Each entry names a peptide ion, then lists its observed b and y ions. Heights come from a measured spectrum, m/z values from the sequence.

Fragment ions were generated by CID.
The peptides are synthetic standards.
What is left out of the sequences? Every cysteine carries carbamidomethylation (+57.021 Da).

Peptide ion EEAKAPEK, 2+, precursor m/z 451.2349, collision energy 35
147.113 1 y1
222.626 2 y4^2
259.092 5 b2
276.155 1 y2
313.661 1 b6^2
322.192 2 y6^2
330.130 4 b3
373.208 100 y3
386.714 2 y7^2
444.245 13 y4
458.225 1 b4
643.377 11 y6
755.357 3 b7
772.420 1 y7

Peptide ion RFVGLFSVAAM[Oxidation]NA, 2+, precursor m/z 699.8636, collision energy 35
204.098 2 y2
304.177 2 b2
351.133 16 y3
403.245 9 b3
404.229 9 b7^2
422.170 20 y4
460.267 3 b4
489.282 4 b9^2
493.208 42 y5
524.801 8 b10^2
573.351 32 b5
592.276 15 y6
598.318 21 b11^2
655.340 74 b12^2
679.308 26 y7
720.419 43 b6
807.451 17 b7
826.376 21 y8
906.520 100 b8
939.460 2 y9
977.557 58 b9
996.482 11 y10
1048.594 39 b10
1095.550 3 y11
1195.629 26 b11
1242.619 1 y12
1309.672 1 b12

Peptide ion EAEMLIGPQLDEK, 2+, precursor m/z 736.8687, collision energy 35
276.155 2 y2
330.130 2 b3
391.182 5 y3
393.703 1 y7^2
450.245 1 y8^2
461.170 2 b4
504.266 2 y4
572.308 1 y10^2
574.254 18 b5
632.325 1 y5
636.829 3 y11^2
672.347 1 y12^2
687.338 57 b6
729.378 21 y6
744.360 2 b7
786.399 100 y7
841.412 1 b8
899.483 40 y8
969.471 3 b9
1012.567 8 y9
1082.555 4 b10
1143.608 5 y10
1197.582 5 b11
1272.650 1 y11
1326.625 5 b12

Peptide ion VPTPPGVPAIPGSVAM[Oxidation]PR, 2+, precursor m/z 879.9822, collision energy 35
272.172 1 y2
298.176 1 b3
395.229 1 b4
419.207 1 y3
472.255 1 y9^2
490.244 1 y4
492.282 1 b5
549.303 4 b6
556.300 1 y11^2
589.313 1 y5
634.345 1 y13^2
648.372 31 b7
676.345 1 y6
682.871 3 y14^2
733.366 5 y7
745.424 1 b8
781.922 8 y16^2
816.461 3 b9
830.419 41 y8
830.448 41 y17^2
929.545 14 b10
943.503 3 y9
1014.540 2 y10
1026.598 1 b11
1083.620 1 b12
1111.593 100 y11
1170.652 1 b13
1210.661 3 y12
1267.683 3 y13
1269.720 1 b14
1340.757 1 b15
1364.735 10 y14
1461.788 3 y15
1487.793 1 b16
1562.836 4 y16
1584.845 1 b17

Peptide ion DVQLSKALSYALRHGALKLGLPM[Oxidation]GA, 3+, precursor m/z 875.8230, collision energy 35
294.112 1 y3
336.190 1 b6^2
343.161 10 b3
391.165 23 y4
428.250 1 b8^2
456.245 5 b4
458.270 1 y9^2
504.249 2 y5
522.299 1 y11^2
543.277 4 b5
553.298 1 b10^2
561.270 1 y6
590.829 1 y12^2
645.359 1 b12^2
668.880 3 y13^2
671.372 2 b6
674.354 6 y7
723.409 8 b13^2
725.422 6 y14^2
742.409 7 b7
760.940 5 y15^2
791.939 10 b14^2
802.449 6 y8
820.449 7 b15^2
842.472 10 y16^2
885.988 11 y17^2
912.510 15 b17^2
915.533 4 y9
942.525 17 b9
942.530 17 y18^2
976.557 17 b18^2
978.048 44 y19^2
986.570 3 y10
1033.099 11 b19^2
1042.096 23 y20^2
1043.592 16 y11
1061.610 12 b20^2
1085.612 48 y21^2
1105.589 9 b10
1118.152 100 b21^2
1142.154 28 y22^2
1166.679 2 b22^2
1176.626 2 b11
1180.651 5 y12
1206.183 5 y23^2
1255.717 1 y24^2
1268.707 1 b24^2
1289.710 1 b12
1336.752 1 y13
1445.811 2 b13
1449.836 1 y14
1520.873 1 y15
1582.870 1 b14
1639.891 1 b15
1683.936 1 y16
1710.929 1 b16
1770.968 1 y17
1824.013 1 b17

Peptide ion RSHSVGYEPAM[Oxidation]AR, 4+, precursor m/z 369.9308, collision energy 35
122.574 1 b2^2
123.582 1 y2^2
175.119 1 y1
191.103 1 b3^2
197.099 2 y3^2
232.618 1 y4^2
234.619 1 b4^2
244.140 1 b2
246.156 10 y2
263.133 1 b7^3
281.144 40 y5^2
284.154 1 b5^2
306.147 8 b8^3
312.664 1 b6^2
338.498 30 b9^3
362.177 23 b10^3
381.199 1 b3
393.191 47 y3
394.196 33 b7^2
411.861 14 y11^3
427.197 1 y7^2
440.872 1 y12^3
455.708 1 y8^2
458.717 100 b8^2
464.229 6 y4
468.231 1 b4
505.242 1 y9^2
507.244 7 b9^2
542.762 6 b10^2
548.758 1 y10^2
561.281 11 y5
567.300 1 b5
616.280 1 b11^2
617.288 1 y11^2
624.321 1 b6
651.798 1 b12^2
690.324 1 y6
787.385 1 b7
916.427 1 b8

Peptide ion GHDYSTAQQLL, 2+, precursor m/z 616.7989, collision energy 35
195.088 1 b2
245.186 7 y2
310.115 1 b3
331.132 1 b6^2
366.651 1 b7^2
373.245 5 y3
473.178 3 b4
494.710 13 b9^2
501.303 7 y4
551.252 100 b10^2
560.210 7 b5
572.340 4 y5
588.288 48 y10^2
661.258 4 b6
673.388 3 y6
732.295 10 b7
760.420 3 y7
860.353 13 b8
923.483 1 y8
988.412 17 b9
1038.510 1 y9
1101.496 1 b10

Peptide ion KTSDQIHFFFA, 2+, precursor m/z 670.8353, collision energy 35
230.150 1 b2
237.123 5 y2
317.182 1 b3
337.179 1 b6^2
384.192 2 y3
391.205 1 y6^2
405.709 4 b7^2
432.209 10 b4
455.235 1 y7^2
479.243 11 b8^2
512.748 4 y8^2
531.260 5 y4
552.777 29 b9^2
556.264 4 y9^2
560.267 5 b5
626.311 100 b10^2
673.352 1 b6
781.403 3 y6
810.410 12 b7
909.462 9 y7
957.479 11 b8
1024.489 4 y8
1104.547 11 b9
1111.521 3 y9
1212.568 7 y10

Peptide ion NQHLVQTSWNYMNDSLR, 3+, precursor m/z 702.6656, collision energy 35
243.109 1 b2
247.130 1 b4^2
288.203 4 y2
360.693 2 b6^2
368.176 2 y6^2
375.235 7 y3
380.168 3 b3
411.217 2 b7^2
449.708 4 y7^2
454.733 13 b8^2
490.262 17 y4
493.252 3 b4
506.729 11 y8^2
547.773 18 b9^2
592.320 14 b5
599.769 27 y9^2
604.305 49 y5
604.794 49 b10^2
643.285 6 y10^2
686.326 100 b11^2
693.809 18 y11^2
720.379 9 b6
735.345 60 y6
751.846 7 b12^2
757.838 7 y12^2
808.867 10 b13^2
821.426 5 b7
863.914 1 y14^2
898.409 34 y7
908.458 14 b8
909.897 12 b15^2
932.444 6 y15^2
966.439 11 b16^2
996.473 3 y16^2
1012.452 26 y8
1094.538 5 b9
1198.531 8 y9
1208.581 3 b10
1285.563 1 y10
1386.611 1 y11

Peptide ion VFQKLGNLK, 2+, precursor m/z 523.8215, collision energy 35
147.113 1 y1
216.134 1 y4^2
247.144 22 b2
252.152 1 b4^2
260.197 5 y2
308.694 1 b5^2
336.724 2 y6^2
337.205 1 b6^2
374.240 5 y3
375.203 21 b3
394.227 3 b7^2
400.753 28 y7^2
431.261 43 y4
450.769 1 b8^2
474.287 100 y8^2
503.298 12 b4
544.345 55 y5
616.382 19 b5
672.440 65 y6
673.403 21 b6
787.446 7 b7
800.499 69 y7
900.530 19 b8
947.567 5 y8

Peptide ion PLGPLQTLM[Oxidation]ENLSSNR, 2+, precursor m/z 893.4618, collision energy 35
268.166 6 b3
289.162 3 y2
365.218 4 b4
376.194 16 y3
463.226 39 y4
478.302 10 b5
540.261 1 y9^2
576.310 16 y5
606.361 27 b6
654.814 3 y11^2
690.353 35 y6
707.409 8 b7
759.883 37 y13^2
788.393 100 y14^2
819.396 40 y7
820.493 20 b8
844.935 29 y15^2
966.431 48 y8
967.528 17 b9
1079.515 42 y9
1096.571 14 b10
1180.563 97 y10
1210.614 7 b11
1308.621 40 y11
1323.698 20 b12
1410.730 7 b13
1421.705 4 y12
1497.762 1 b14
1518.758 7 y13
1575.780 8 y14
1611.805 8 b15
1688.864 2 y15

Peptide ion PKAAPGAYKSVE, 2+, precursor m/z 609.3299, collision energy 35
226.155 16 b2
247.129 1 y2
297.174 9 b7^2
297.192 9 b3
334.161 2 y3
368.229 36 b4
377.193 1 y7^2
425.719 1 y8^2
442.753 7 b9^2
461.237 1 y9^2
462.256 10 y4
465.282 1 b5
486.269 7 b10^2
496.756 1 y10^2
535.803 89 b11^2
560.803 17 y11^2
593.341 11 b7
625.319 6 y5
696.356 2 y6
753.378 4 y7
756.404 9 b8
850.430 100 y8
884.499 12 b9
921.468 15 y9
971.531 3 b10
992.505 33 y10
1070.599 2 b11
1120.600 1 y11

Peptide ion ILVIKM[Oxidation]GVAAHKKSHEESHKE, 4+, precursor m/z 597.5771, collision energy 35
167.420 1 y4^3
207.111 1 y3^2
210.434 1 y5^3
227.175 24 b2
253.449 1 y6^3
276.155 10 y2
284.215 1 b5^2
315.148 1 y5^2
326.244 12 b3
328.146 1 y8^3
370.844 5 y9^3
379.669 5 y6^2
383.899 1 b11^3
413.214 3 y3
413.542 3 y10^3
426.597 1 b12^3
439.328 5 b4
448.199 4 y7^2
459.229 9 y11^3
469.295 1 b13^3
471.296 2 b9^2
482.908 8 y12^3
498.306 3 b14^3
500.246 12 y4
506.587 13 y13^3
506.815 13 b10^2
539.609 5 y14^3
543.992 12 b15^3
555.762 12 y9^2
558.617 10 y15^3
567.423 8 b5
575.344 12 b11^2
607.628 12 y16^3
619.810 19 y10^2
629.289 28 y5
630.021 16 b17^3
639.392 30 b12^2
650.327 79 y17^3
688.021 100 y18^3
688.339 100 y11^2
703.439 9 b13^2
723.858 16 y12^2
746.955 4 b14^2
758.332 38 y6
758.739 38 y20^3
759.376 78 y13^2
771.480 9 b7
808.911 2 y14^2
815.485 6 b15^2
837.421 20 y15^2
870.548 4 b8
880.006 4 b16^2
895.390 4 y7
910.939 26 y16^2
941.585 2 b9
944.527 4 b17^2
974.987 12 y17^2
982.422 4 y8
1012.622 3 b10
1031.529 1 y18^2
1056.573 1 b19^2
1110.517 3 y9
1120.620 1 b20^2
1149.681 1 b11
1238.612 1 y10
1375.671 1 y11

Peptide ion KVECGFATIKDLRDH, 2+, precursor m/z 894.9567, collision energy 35
271.104 1 y2
357.213 3 b3
427.205 2 y3
447.213 1 b8^2
499.275 1 y8^2
503.755 1 b9^2
517.244 1 b4
540.289 42 y4
574.265 1 b5
608.328 1 y10^2
625.316 1 b11^2
655.316 10 y5
716.854 7 y12^2
721.334 5 b6
759.909 6 b13^2
781.375 13 y13^2
783.411 11 y6
792.371 6 b7
817.422 100 b14^2
830.909 10 y14^2
896.495 1 y7
997.543 10 y8
1006.503 12 b9
1068.580 10 y9
1134.598 8 b10
1215.648 3 y10
1249.625 48 b11
1272.670 6 y11
1362.709 3 b12
1432.700 5 y12
1518.810 2 b13
1561.743 1 y13
1633.837 5 b14
1660.811 1 y14